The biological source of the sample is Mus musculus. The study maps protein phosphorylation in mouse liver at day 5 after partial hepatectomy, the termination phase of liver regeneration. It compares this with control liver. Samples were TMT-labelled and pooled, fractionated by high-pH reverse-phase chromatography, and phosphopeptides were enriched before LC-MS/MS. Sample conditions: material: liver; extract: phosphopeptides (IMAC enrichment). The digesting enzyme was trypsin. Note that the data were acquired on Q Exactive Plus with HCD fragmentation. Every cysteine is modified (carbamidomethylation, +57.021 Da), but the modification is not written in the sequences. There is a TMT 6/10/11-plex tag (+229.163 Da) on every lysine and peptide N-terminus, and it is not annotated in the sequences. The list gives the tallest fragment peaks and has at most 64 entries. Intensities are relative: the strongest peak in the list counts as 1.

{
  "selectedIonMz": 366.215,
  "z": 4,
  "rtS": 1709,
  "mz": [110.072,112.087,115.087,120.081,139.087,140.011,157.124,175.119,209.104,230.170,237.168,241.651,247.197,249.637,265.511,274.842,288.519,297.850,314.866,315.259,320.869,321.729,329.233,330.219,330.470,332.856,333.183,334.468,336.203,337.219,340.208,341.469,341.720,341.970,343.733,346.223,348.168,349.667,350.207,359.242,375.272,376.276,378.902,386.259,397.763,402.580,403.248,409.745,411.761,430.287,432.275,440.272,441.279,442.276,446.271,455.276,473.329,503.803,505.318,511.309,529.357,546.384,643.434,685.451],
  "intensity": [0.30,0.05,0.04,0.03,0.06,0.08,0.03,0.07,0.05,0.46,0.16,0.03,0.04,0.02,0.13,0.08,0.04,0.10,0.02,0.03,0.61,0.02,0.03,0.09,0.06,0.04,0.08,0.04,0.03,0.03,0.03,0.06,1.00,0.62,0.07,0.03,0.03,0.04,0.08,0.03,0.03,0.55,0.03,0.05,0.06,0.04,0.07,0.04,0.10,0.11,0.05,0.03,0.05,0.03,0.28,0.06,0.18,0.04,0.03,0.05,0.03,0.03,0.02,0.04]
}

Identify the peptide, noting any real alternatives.
LSVRHS(ph)PK
How sure: 0.99
Could also be: n/a

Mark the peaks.
y1	376.276
y2	473.329
y2 2+	237.168
b2	430.287
b3	529.357
b4	685.451
b5 2+	411.761
b5 3+	274.842
y4-H3PO4 2+	340.208
y7-H3PO4 2+	511.309
b5-NH3 2+	403.248
b6-H3PO4 2+	446.271
a1	315.259
p-H3PO4 4+	341.720
immonium H	110.072
immonium R-NH3	112.087
tag ion	230.170
p-H3PO4 4+ 13C	341.970

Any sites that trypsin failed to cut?
Count: 1. Location: after R4.